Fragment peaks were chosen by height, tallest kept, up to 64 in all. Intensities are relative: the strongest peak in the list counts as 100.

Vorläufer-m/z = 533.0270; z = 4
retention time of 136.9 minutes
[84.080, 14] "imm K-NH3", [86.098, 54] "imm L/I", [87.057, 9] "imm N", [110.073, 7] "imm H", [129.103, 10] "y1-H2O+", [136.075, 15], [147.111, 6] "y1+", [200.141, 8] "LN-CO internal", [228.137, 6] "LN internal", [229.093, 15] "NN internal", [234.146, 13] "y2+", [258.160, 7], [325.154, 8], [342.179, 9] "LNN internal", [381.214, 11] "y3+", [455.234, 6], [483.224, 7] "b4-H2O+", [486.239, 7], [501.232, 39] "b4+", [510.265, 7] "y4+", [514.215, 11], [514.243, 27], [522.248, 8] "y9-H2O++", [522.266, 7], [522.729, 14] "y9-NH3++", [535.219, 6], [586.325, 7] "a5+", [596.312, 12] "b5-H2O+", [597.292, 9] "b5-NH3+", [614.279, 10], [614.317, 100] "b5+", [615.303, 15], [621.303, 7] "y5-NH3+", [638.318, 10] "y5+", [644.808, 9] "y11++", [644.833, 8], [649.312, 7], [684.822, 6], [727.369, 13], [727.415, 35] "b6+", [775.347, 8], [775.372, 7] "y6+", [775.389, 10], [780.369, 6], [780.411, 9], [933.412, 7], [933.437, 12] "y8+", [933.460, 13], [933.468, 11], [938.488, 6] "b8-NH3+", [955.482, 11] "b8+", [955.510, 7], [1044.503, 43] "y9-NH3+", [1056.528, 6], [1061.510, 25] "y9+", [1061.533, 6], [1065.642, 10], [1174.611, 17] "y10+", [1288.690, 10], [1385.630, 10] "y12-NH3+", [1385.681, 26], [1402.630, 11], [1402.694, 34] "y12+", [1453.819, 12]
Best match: KQEDLLNNIQSAHQEFSK 0.99
Mods: none
Calculated mass: 2128.0549 Da
Explained intensity: 66%
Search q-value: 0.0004
Measured neutral mass: 2128.079 Da

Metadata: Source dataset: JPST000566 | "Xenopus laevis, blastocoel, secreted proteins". Sampled organism(s): Xenopus laevis. Enzymatic digestion was performed using trypsin.